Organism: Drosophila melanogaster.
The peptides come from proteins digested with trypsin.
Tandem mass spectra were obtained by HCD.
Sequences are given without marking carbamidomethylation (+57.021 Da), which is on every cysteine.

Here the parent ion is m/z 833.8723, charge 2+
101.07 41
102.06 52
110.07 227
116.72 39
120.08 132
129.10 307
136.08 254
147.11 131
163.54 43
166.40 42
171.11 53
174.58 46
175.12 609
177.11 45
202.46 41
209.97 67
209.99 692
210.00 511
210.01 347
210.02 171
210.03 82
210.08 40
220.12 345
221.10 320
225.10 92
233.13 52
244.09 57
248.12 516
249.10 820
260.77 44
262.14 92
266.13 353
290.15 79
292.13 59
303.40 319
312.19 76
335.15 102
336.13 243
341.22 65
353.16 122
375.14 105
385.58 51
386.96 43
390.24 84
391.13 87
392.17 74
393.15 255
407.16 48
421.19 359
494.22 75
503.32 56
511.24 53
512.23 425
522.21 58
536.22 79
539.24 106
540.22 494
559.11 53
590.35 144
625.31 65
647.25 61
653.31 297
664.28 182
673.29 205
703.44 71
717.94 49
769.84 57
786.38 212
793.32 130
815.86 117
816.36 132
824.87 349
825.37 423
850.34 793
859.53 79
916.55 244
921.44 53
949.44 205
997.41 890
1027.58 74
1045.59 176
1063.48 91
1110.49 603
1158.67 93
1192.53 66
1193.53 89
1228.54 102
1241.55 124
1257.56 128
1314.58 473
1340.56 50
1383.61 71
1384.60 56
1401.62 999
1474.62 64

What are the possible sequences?
QHSGFLFGEQDMDR [firm, 99%]

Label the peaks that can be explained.
1401.62 -> y12+ | 997.41 -> y8+ | 249.10 -> b2-NH3+ | 850.34 -> y7+ | 175.12 -> y1+ | 1110.49 -> y9+ | 248.12 -> b2-H2O+ | 540.22 -> b5-NH3+ | 1314.58 -> y11+ | 825.37 -> p-H2O++ iso1 | 421.19 -> y3+ | 266.13 -> b2+ | 824.87 -> p-H2O++ | 653.31 -> b6-NH3+ | 393.15 -> b4-NH3+ | 336.13 -> b3-NH3+ | 110.07 -> H immonium | 664.28 -> y5+ | 120.08 -> F immonium | 793.32 -> y6+ | 1257.56 -> y10+ | 353.16 -> b3+ | 539.24 -> b5-H2O+ | 335.15 -> b3-H2O+ | 1228.54 -> b11-H2O+ | 225.10 -> internal HS | 290.15 -> y2+ | 536.22 -> y4+ | 392.17 -> b4-H2O+ | 1383.61 -> y12-H2O+ | 1474.62 -> b13-H2O+ | 647.25 -> y5-NH3+ | 292.13 -> internal SGF | 244.09 -> internal QD | 769.84 -> y13++ | 1384.60 -> y12-NH3+ | 102.06 -> E immonium | 101.07 -> a1+